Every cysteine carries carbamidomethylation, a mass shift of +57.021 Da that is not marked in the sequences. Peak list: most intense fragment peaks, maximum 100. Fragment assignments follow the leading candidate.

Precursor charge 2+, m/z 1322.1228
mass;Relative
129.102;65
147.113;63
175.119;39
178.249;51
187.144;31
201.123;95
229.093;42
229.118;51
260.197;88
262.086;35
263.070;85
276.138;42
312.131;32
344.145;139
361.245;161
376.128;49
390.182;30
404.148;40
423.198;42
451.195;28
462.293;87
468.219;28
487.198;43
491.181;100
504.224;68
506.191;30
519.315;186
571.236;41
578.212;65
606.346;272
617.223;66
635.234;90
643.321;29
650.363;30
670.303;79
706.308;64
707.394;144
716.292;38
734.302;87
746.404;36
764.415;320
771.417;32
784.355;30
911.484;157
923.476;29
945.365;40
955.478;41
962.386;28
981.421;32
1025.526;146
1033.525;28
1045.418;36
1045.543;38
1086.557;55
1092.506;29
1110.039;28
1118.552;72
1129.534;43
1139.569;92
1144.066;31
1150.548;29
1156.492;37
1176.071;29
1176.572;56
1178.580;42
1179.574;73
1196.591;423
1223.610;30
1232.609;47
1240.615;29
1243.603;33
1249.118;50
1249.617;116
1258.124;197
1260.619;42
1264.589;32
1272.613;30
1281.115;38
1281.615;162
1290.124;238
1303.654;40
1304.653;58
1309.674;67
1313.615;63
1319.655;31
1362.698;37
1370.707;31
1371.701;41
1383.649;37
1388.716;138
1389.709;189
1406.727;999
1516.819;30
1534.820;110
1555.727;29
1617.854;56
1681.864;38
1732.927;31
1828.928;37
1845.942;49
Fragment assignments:
* 147.113 = y_1+
* 260.197 = y_2+
* 361.245 = y_3+
* 462.293 = y_4+
* 519.315 = y_5+
* 606.346 = y_6+
* 707.394 = y_7+
* 764.415 = y_8+
* 911.484 = y_9+
* 1025.526 = y_10+
* 1139.569 = y_11+
* 1196.591 = y_12+
* 1309.674 = y_13+
* 1406.727 = y_14+
* 955.478 = y_18++
* 1033.525 = y_20++
* 1150.548 = y_22++
* 229.118 = b_2+
* 344.145 = b_3+
* 491.181 = b_4+
* 578.212 = b_5+
* 635.234 = b_6+
* 734.302 = b_7+
* 129.102 = y_1-H2O+
* 746.404 = y_8-H2O+
* 1178.580 = y_12-H2O+
* 1179.574 = y_12-NH3+
* 1388.716 = y_14-H2O+
* 1389.709 = y_14-NH3+
* 1118.552 = y_22-CH4SO++
* 571.236 = b_6-CH4SO+
* 617.223 = b_6-H2O+
* 670.303 = b_7-CH4SO+
* 716.292 = b_7-H2O+
* 1383.649 = b_13-CH4SO+
* 201.123 = a_2+
* 706.308 = a_7+
* 1290.124 = p-CH4SO++
* 1313.615 = p-NH3++
* 229.093 = internal NN
* 263.070 = internal DM(+15.99)
* 504.224 = internal SNMK(+43.01)
* 643.321 = internal PIGNNF
Candidate peptides:
#1 DIDM(+15.99)SGVSNMK(+43.01)PIGNNFGTSGTTLK [likely, 70%]
Precursor neutral mass: 2642.231 Da

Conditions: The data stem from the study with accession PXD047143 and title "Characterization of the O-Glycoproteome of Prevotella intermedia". Sample source (organism): Prevotella intermedia ATCC 25611 = DSM 20706. Recorded for this sample: strain: ATCC 25611. Protein digestion was performed with trypsin. Which instrument? Orbitrap Fusion Lumos.